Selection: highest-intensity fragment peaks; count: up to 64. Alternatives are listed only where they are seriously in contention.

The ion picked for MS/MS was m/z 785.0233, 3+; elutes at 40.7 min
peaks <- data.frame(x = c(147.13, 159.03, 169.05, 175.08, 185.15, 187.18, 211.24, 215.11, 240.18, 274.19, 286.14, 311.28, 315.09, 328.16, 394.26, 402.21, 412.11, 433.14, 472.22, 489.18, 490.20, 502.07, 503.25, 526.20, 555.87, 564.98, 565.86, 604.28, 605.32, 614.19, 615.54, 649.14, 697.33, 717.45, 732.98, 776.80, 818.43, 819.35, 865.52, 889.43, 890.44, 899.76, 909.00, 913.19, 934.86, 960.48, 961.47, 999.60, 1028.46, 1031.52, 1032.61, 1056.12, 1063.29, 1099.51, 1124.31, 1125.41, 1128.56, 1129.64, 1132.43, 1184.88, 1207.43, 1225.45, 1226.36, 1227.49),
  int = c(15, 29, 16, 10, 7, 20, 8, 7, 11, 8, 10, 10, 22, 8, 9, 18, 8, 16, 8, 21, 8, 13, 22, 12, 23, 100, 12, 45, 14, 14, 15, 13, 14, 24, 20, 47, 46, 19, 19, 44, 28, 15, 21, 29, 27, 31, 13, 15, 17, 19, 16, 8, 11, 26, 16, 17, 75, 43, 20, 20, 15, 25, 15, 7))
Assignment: SSEESESDSGETPAAATLTTSPAK
Confidence: firm, 99%
Elemental formula: C94H153N25O45
Precursor error: +1.2 ppm
Order not fixed by the main ion series: S5-E6, S7-E11, P22-A23
Explained peaks: 147.13 is y1+ +K, 315.09 is y3+ +PA, 402.21 is y4+ +S, 503.25 is y5+ +T, 604.28 is y6+ +T, 717.45 is y7+ +L, 818.43 is y8+ +T, 889.43 is y9+ +A, 960.48 is y10+ +A, 1031.52 is y11+ +A, 1128.56 is y12+ +P, 564.98 is y12++, 615.54 is y13++ +T, 175.08 is b2+ +SS, 433.14 is b4+ +EE, 649.14 is b6+ +SE, 1124.31 is b11+, 1225.45 is b12+ +T, 697.33 is b14++ +PA, 732.98 is b15++ +A, 555.87 is y12-H2O++, 286.14 is b3-H2O+, 502.07 is b5-H2O+, 1207.43 is b12-H2O+, 605.32 is y6+ isotope, 819.35 is y8+ isotope, 890.44 is y9+ isotope, 961.47 is y10+ isotope, 1129.64 is y12+ isotope, 1226.36 is b12+ isotope

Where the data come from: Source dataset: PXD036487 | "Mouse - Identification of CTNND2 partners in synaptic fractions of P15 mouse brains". Taxon: Mus musculus. The sample: strain: Swiss; material: brain synaptic membrane fraction; time: postnatal day 15. The enzyme used for digestion was trypsin. MS2 spectra: HCD, acquired on Orbitrap Fusion. Fragment m/z values are accurate only to about 0.5.